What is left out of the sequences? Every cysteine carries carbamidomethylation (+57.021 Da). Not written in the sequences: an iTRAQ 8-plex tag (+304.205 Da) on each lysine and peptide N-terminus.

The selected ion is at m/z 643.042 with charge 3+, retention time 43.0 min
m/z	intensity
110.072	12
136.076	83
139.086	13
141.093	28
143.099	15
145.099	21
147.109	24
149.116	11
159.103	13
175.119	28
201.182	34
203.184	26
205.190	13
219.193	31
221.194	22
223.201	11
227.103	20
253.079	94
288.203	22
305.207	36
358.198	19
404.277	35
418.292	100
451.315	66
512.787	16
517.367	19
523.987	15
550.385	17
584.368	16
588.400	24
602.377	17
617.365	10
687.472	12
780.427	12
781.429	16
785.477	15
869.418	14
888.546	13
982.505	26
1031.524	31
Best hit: VLAVSGGLDCTVK
Confidence: 0.99
Mods: only the fixed ones
Molecular formula: C70[13C]14H147N21[15N]2O25S
Theoretical neutral mass: 1926.1070 Da
Matched intensity: 18%
Protein's organism: Penaeus vannamei
Stretches of unproven order: S5-G7, L8-T11
Interpreted peaks:
110.072	12	unassigned
136.076	83	unassigned
139.086	13	unassigned
141.093	28	unassigned
143.099	15	unassigned
145.099	21	unassigned
147.109	24	unassigned
149.116	11	unassigned
159.103	13	unassigned
175.119	28	unassigned
201.182	34	unassigned
203.184	26	unassigned
205.190	13	unassigned
219.193	31	unassigned
221.194	22	unassigned
223.201	11	unassigned
227.103	20	unassigned
253.079	94	unassigned
288.203	22	unassigned
305.207	36	unassigned
358.198	19	unassigned
404.277	35	b1
418.292	100	unassigned
451.315	66	y1
512.787	16	unassigned
517.367	19	b2
523.987	15	unassigned
550.385	17	y2
584.368	16	unassigned
588.400	24	b3
602.377	17	unassigned
617.365	10	unassigned
687.472	12	b4
780.427	12	unassigned
781.429	16	unassigned
785.477	15	unassigned
869.418	14	unassigned
888.546	13	b7
982.505	26	unassigned
1031.524	31	unassigned

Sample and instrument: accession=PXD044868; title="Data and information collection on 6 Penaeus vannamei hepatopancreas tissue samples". The sample under study is from Penaeus vannamei. Experimental condition: material: hepatopancreas; treatment: white spot syndrome virus infection; time: 12 h post infection. The proteins were cleaved with trypsin. These spectra were measured on Q Exactive HF.